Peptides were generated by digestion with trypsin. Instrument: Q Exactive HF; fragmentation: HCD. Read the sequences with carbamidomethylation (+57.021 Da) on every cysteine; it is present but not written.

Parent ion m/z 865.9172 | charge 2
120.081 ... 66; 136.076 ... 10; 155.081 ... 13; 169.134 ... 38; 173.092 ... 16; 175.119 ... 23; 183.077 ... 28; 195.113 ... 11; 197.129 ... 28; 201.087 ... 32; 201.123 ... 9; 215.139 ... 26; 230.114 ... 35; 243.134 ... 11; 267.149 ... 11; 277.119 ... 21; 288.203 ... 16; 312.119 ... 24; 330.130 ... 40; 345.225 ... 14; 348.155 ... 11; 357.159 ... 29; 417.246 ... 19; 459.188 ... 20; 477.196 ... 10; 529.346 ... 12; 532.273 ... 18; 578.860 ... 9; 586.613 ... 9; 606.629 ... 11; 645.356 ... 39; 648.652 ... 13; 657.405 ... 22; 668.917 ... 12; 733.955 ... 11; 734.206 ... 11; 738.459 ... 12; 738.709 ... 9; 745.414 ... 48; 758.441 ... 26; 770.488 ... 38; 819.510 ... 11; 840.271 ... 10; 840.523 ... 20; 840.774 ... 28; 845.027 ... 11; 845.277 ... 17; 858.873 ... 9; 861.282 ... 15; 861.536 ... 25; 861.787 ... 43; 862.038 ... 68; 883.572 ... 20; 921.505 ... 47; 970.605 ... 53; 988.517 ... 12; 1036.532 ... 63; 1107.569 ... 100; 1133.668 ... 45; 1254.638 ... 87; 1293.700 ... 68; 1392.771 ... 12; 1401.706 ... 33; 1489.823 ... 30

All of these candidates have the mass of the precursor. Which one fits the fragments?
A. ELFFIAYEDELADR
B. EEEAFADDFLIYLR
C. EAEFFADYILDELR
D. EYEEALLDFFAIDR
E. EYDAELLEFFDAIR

Answer: C

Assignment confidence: firm
Marked peaks:
120.08 imm F
136.08 imm Y
173.09 a_2
175.12 y_1
183.08 b_2-H2O
201.09 b_2
277.12 internal EF
288.20 y_2
312.12 b_3-H2O
330.13 b_3
348.16 internal AEF
417.25 y_3
459.19 b_4-H2O
477.20 b_4
532.27 y_4
645.36 y_5
758.44 y_6
921.51 y_7
1036.53 y_8
1107.57 y_9
1254.64 y_10
1401.71 y_11
Apparently also in the isolation window: EIPVCYSILQALGLR (2+, m/z 866.48): b_2 243.13, y_3 345.23, y_5 529.35, y_6 657.41, y_7 770.49, y_8 883.57, y_9 970.61, y_10 1133.67, y_11 1293.70, y_12 1392.77, y_13 1489.82